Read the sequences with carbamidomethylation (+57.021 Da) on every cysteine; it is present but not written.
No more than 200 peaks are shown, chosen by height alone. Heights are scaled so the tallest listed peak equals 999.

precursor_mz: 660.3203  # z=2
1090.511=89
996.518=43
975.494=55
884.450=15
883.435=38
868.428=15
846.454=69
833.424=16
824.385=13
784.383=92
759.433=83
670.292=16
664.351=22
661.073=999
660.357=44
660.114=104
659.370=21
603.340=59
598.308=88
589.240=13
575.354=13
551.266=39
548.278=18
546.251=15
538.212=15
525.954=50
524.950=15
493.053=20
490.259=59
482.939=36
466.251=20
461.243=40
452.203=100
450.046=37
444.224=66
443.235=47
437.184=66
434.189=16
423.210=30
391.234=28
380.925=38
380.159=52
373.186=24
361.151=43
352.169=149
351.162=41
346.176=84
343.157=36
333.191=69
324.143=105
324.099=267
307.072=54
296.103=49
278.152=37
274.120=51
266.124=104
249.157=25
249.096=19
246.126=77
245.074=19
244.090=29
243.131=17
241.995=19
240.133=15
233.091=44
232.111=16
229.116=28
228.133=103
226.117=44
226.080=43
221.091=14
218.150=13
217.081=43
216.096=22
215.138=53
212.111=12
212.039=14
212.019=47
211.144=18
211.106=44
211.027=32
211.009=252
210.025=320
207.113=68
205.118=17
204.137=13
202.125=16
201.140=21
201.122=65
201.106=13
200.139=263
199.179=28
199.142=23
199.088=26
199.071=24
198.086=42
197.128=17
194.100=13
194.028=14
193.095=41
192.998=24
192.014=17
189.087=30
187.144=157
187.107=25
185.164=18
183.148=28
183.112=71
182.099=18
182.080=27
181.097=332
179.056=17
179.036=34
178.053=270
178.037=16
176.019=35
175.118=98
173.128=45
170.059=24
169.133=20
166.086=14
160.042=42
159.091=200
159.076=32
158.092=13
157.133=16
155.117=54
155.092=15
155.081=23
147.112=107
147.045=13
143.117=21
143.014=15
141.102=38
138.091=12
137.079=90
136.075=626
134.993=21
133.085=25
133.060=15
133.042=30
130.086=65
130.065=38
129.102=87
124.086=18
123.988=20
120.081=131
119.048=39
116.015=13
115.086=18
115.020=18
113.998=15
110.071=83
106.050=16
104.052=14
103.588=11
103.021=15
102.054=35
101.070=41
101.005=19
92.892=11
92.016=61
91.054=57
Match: YCLVWHQWK
Reliability: 99%
Alternatives: none found
Modifications: only the fixed ones
Monoisotopic mass: 1318.6281 Da
Precursor error: -1.6 ppm
Explained intensity: 25%
Bonds covered: 7 of 8
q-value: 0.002
Precursor neutral mass: 1318.626 Da
Identified fragments: immonium Q = 101.070 | immonium H = 110.071 | y1-H2O = 129.102 | y1-NH3 = 130.086 | immonium C(cam) = 133.042 | immonium Y = 136.075 | immonium Y isotope = 137.079 | y1 = 147.112 | immonium W = 159.091 | a2 = 296.103 | b2 = 324.099 | y2 = 333.191 | internal CLV = 373.186 | internal VWH = 423.210 | b3 = 437.184 | y3-H2O = 443.235 | y3-NH3 = 444.224 | internal WHQ = 452.203 | y3 = 461.243 | y7-NH3 2+ = 490.259 | internal VWHQ = 551.266 | y4 = 598.308 | y5 = 784.383

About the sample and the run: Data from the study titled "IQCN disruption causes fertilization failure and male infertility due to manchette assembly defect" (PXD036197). The sample was prepared from Mus musculus. Recorded for this sample: strain: C57BL/6J; material: testis; time: 8 weeks of age; extract: calmodulin immunoprecipitation eluate. Enzyme: trypsin. The instrument in this experiment was Q Exactive HF. Where isotope peaks gave a fragment's charge, it was converted to its singly charged m/z.